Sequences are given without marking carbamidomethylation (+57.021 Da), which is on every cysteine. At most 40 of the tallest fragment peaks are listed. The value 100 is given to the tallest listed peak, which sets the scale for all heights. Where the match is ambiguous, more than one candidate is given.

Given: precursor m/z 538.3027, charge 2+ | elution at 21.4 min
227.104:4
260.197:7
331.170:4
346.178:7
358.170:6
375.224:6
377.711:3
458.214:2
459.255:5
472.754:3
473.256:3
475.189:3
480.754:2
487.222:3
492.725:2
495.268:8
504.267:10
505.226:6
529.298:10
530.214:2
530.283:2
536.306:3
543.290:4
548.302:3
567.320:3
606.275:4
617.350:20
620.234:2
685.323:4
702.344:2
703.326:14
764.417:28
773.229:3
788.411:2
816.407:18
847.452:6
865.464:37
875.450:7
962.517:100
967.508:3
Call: LPTFLEDLK
Probability correct: 99%
Modifications: none
Molecular formula: C51H82N10O15
Calculated monoisotopic mass: 1074.5961 Da
Cleavages seen: 7 of 8
Protein: Nucleoporin NUP120 (NUP120, P35729)
Residues: 790-798
Species: Saccharomyces cerevisiae
Order not shown by the fragments: L8-K9
Explained peaks: y2 (260.197) | y3 (375.224) | y4 (504.267) | y5 (617.350) | y6 (764.417) | y7 (865.464) | y8 (962.517) | b4 (459.255) | b7 (816.407) | y7-H2O (847.452) | y8-H2O++ (472.754) | parent-H2O++ (529.298) | PTF internal (346.178) | FLED internal (505.226) | PTFLED internal (703.326) | y8-H2O++ isotope (473.256)

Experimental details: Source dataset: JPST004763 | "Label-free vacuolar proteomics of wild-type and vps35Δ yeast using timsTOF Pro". The origin of the sample is Saccharomyces cerevisiae. Isolated vacuoles digested with the iST kit; label-free DDA-PASEF on a timsTOF Pro; searched against UniProt yeast with PEAKS Studio X at 1% FDR. Conditions of this sample: strain: BY4741; material: isolated vacuoles; genotype: vps35 deletion; time: stationary phase. enzyme=trypsin. Data acquired on timsTOF Pro.